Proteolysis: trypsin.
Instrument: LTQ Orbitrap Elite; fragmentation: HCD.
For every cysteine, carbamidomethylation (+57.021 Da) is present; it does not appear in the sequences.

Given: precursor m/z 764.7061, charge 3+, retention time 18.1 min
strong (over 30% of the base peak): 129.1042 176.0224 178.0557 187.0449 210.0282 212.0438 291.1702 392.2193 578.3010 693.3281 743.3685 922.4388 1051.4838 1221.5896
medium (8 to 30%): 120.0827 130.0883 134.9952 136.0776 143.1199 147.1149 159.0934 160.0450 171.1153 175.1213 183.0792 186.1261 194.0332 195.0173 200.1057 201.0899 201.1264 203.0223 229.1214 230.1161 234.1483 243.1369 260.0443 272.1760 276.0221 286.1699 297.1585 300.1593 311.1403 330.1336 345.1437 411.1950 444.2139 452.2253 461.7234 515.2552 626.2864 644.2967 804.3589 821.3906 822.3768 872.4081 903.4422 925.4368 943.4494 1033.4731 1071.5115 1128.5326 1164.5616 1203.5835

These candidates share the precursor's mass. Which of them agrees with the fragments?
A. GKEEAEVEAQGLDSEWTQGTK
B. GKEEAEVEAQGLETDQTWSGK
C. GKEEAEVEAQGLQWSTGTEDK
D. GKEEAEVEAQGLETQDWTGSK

Best fit: D
Matched b and y ions stand at 13 for A, 19 for B, 13 for C and 22 for D.

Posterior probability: 0.90
Labelled peaks: 129.1042 y1-H2O, 130.0883 y1-NH3, 143.1199 int(GL-CO), 147.1149 y1, 159.0934 imm. W, 171.1153 int(GL), 183.0792 int(EA-H2O), 186.1261 b2, 200.1057 int(AQ), 201.0899 int(EA), 201.1264 int(EV-CO), 229.1214 int(EV), 230.1161 int(TQ), 234.1483 y2, 243.1369 int(LE), 291.1702 y3, 297.1585 b3-H2O, 300.1593 int(AEV), 330.1336 int(EEA), 345.1437 int(TQD), 392.2193 y4, 411.1950 y7++, 444.2139 b4, 461.7234 y8++, 515.2552 b5, 578.3010 y5, 626.2864 b6-H2O, 644.2967 b6, 693.3281 y6, 743.3685 b7, 804.3589 y7-NH3, 821.3906 y7, 872.4081 b8, 922.4388 y8, 925.4368 b9-H2O, 943.4494 b9, 1033.4731 y9-H2O, 1051.4838 y9, 1071.5115 b10, 1128.5326 b11, 1164.5616 y10, 1203.5835 y11-H2O, 1221.5896 y11